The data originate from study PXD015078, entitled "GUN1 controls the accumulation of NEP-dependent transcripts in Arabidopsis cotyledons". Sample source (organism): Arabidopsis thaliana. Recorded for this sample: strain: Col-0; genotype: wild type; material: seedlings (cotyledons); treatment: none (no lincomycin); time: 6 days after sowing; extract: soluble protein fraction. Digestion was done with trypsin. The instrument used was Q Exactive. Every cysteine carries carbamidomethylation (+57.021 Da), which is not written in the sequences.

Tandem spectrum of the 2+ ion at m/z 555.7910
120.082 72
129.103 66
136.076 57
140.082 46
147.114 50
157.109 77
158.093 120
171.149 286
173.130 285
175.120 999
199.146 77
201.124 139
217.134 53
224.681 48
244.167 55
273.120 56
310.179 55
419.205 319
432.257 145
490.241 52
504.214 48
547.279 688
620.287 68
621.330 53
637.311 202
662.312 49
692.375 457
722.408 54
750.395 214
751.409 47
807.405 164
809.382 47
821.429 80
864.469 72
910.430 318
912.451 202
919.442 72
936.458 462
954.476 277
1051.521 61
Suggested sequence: RFDAFLADR
How sure: 99%
Modifications: none; Elemental formula: C50H75N15O14; Matched intensity: 66%; Cleavages seen: 8 of 8; Precursor neutral mass: 1109.567 Da
Peak identities:
120.082 72 immonium F
129.103 66 ?
136.076 57 ?
140.082 46 ?
147.114 50 ?
157.109 77 y1-H2O
158.093 120 y1-NH3
171.149 286 ?
173.130 285 ?
175.120 999 y1
199.146 77 ?
201.124 139 ?
217.134 53 ?
224.681 48 ?
244.167 55 ?
273.120 56 y2-NH3
310.179 55 ?
419.205 319 b3
432.257 145 ?
490.241 52 b4
504.214 48 ?
547.279 688 precursor-NH3^2
620.287 68 b5-NH3
621.330 53 y5
637.311 202 b5
662.312 49 ?
692.375 457 y6
722.408 54 ?
750.395 214 b6
751.409 47 ?
807.405 164 y7
809.382 47 ?
821.429 80 b7
864.469 72 ?
910.430 318 ?
912.451 202 ?
919.442 72 b8-NH3
936.458 462 b8
954.476 277 y8
1051.521 61 ?